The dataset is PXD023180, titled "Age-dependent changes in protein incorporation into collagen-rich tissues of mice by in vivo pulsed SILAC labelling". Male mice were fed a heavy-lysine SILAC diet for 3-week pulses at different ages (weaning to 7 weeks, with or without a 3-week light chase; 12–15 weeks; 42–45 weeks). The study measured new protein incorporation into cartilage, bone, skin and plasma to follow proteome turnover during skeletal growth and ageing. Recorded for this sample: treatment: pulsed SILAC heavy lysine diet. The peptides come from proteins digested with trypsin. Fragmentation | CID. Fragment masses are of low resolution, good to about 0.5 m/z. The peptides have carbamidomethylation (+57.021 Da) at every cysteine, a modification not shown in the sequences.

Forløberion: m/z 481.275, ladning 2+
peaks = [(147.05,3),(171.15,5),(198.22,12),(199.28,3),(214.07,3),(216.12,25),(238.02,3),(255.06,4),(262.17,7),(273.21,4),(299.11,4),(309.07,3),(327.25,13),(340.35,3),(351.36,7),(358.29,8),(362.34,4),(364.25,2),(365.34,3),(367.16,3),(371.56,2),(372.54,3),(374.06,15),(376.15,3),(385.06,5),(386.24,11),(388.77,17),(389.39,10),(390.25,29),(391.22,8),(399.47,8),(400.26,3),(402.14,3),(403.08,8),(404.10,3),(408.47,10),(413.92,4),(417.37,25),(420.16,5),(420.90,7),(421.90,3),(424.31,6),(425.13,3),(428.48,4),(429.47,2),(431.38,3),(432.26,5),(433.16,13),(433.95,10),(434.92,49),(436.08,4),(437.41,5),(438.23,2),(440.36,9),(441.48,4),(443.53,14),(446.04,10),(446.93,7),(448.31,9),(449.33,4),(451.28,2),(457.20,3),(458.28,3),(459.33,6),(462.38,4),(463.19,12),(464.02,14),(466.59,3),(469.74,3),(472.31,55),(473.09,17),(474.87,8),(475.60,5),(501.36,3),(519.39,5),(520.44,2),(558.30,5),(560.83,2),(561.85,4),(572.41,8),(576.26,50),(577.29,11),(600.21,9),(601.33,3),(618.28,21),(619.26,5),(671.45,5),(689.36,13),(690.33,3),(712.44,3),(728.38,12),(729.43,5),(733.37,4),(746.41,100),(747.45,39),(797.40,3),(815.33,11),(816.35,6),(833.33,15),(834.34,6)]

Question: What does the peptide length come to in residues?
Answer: Peptide length = 9 residues.

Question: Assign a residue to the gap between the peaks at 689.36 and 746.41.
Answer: Gap 57.05: glycine (G), residue mass 57.02.

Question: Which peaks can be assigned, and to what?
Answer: {"147.05": "y1", "390.25": "y3", "576.26": "y5", "689.36": "y6", "746.41": "y7", "216.12": "b2", "273.21": "b3", "386.24": "b4", "815.33": "b8", "558.30": "y5-H2O", "728.38": "y7-H2O", "255.06": "b3-H2O", "797.40": "b8-H2O", "472.31": "p-H2O 2+", "391.22": "y3 M+1", "577.29": "y5 M+1", "690.33": "y6 M+1", "747.45": "y7 M+1", "816.35": "b8 M+1"}

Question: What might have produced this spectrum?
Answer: SKGLGESRK
Reliability: 0.99

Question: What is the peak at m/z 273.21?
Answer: m/z 273.21 corresponds to b3, i.e. the first 3 residues (SKG), charge 1+.

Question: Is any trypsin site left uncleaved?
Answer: Yes, 2; the enzyme did not cut after K2 and R8.

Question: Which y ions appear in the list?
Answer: y1, y3, y5, y6 and y7.

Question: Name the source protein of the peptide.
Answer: Myelin protein P0 (Mpz, P27573), residues 237 to 245.